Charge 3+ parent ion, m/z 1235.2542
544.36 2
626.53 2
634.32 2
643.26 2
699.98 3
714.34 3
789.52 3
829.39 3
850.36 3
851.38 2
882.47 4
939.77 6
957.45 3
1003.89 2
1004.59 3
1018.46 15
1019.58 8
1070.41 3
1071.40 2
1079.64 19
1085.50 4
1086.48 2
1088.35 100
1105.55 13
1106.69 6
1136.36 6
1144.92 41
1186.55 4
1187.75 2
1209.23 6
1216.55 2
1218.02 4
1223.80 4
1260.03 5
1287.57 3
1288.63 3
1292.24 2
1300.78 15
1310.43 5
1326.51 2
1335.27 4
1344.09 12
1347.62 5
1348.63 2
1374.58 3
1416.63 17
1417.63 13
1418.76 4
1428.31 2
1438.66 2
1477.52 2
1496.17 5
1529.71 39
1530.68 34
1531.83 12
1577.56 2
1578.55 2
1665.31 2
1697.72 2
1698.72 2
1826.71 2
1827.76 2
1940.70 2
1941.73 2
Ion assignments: 1088.35 [y_18++]; 1144.92 [y_19++]; 1529.71 [b_12+]; 1530.68 [b_12+ M+1]; 1079.64 [y_18-NH3++]; 1416.63 [b_11+]; 1018.46 [y_7+]; 1105.55 [y_8+]; 1417.63 [b_11+ M+1]; 1344.09 [b_23++]; 1019.58 [y_7+ M+1]; 1106.69 [y_8+ M+1]; 1209.23 [y_20++]; 1260.03 [y_21++]; 1496.17 [y_25++]; 1347.62 [y_10+]; 1085.50 [b_8+]; 1186.55 [b_9+]; 882.47 [y_14++]; 850.36 [y_5+]; 829.39 [b_6+]; 1287.57 [b_10+]; 714.34 [b_5+]; 1374.58 [y_23++]; 957.45 [b_7+]; 789.52 [y_12++]; 1288.63 [b_10+ M+1]; 1348.63 [y_10+ M+1]; 1697.72 [b_14+]; 1216.55 [y_9-NH3+]; 1003.89 [y_16++]; 1187.75 [b_9+ M+1]; 634.32 [y_3+]; 1086.48 [b_8+ M+1]; 1698.72 [b_14+ M+1]; 851.38 [y_5+ M+1]
What it could be:
- [TMT6plex]-QADVADQQTTELPAENGETENQSPASEEEK[TMT6plex] | 0.98
Error: +0.6 ppm; Intensity explained: 80%; Cleavages seen: 16 of 29; Protein: Non-histone chromosomal protein HMG-14 (Hmgn1, P18608); Species: Mus musculus; Measured neutral mass: 3702.741 Da; Order not fixed by the main ion series: Q1-A5, P13-A14, E15-N16, G17-E18, T19-E20, N21-Q22, P24-A25, S26-E27, E28-K30

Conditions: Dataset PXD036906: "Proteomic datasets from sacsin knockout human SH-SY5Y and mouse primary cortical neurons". The sample analysed here came from Mus musculus. enzyme=trypsin. Peptides were fragmented with CID. MS2 resolution: low (0.5 m/z tolerance).